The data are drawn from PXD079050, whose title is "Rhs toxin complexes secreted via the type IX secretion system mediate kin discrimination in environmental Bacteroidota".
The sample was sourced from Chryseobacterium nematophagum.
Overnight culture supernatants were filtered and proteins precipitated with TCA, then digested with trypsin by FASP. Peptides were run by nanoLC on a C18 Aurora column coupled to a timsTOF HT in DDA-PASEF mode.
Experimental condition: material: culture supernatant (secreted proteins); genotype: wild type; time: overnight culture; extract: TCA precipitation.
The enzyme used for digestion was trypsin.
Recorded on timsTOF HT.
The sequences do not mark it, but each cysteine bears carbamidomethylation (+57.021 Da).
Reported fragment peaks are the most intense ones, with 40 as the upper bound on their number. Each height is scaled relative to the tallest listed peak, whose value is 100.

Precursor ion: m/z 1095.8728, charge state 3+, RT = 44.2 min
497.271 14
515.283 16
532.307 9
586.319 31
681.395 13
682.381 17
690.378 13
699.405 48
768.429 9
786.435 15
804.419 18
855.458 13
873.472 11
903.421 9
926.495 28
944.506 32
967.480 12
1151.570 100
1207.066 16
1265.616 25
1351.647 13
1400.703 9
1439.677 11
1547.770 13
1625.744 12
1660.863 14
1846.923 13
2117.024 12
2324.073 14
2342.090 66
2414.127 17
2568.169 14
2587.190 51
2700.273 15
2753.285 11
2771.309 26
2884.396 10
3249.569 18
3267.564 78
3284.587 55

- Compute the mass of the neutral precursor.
  By the relation M = (m/z − 1.00728) × 3, M is 3284.597 Da.

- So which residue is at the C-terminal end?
  K (lysine).

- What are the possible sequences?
  ISNSIAISSAPNSSAFIDASSNPSYNGTTNIGK (0.99)

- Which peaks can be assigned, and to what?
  [(1151.57, "y11"), (2342.09, "y23"), (2587.19, "y26"), (699.41, "b7"), (944.51, "b10"), (586.32, "b6"), (926.50, "b10-H2O"), (2771.31, "y28"), (1265.62, "y12"), (804.42, "y8"), (682.38, "b7-NH3"), (515.28, "b5"), (1207.07, "y24(2+)"), (2700.27, "y27"), (786.44, "b8"), (2324.07, "y23-H2O"), (1660.86, "b17"), (497.27, "b5-H2O"), (681.40, "b7-H2O"), (1547.77, "b16"), (855.46, "b9-H2O"), (690.38, "y7"), (1846.92, "b19"), (1625.74, "y16"), (2117.02, "b22-H2O"), (967.48, "y9"), (1439.68, "y14"), (2753.29, "y28-H2O"), (873.47, "b9"), (2884.40, "y29"), (532.31, "y5"), (768.43, "b8-H2O"), (1400.70, "b15")]

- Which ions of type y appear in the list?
  y5, y7, y8, y9, y11, y12, y14, y16, y23, y24, y26, y27, y28 and y29.

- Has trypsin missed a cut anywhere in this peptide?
  The peptide contains none.

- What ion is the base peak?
  The m/z 1151.570 peak is y11, meaning the last 11 residues (PSYNGTTNIGK), charge 1+.

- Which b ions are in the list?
  b5, b6, b7, b8, b9, b10, b15, b16, b17 and b19.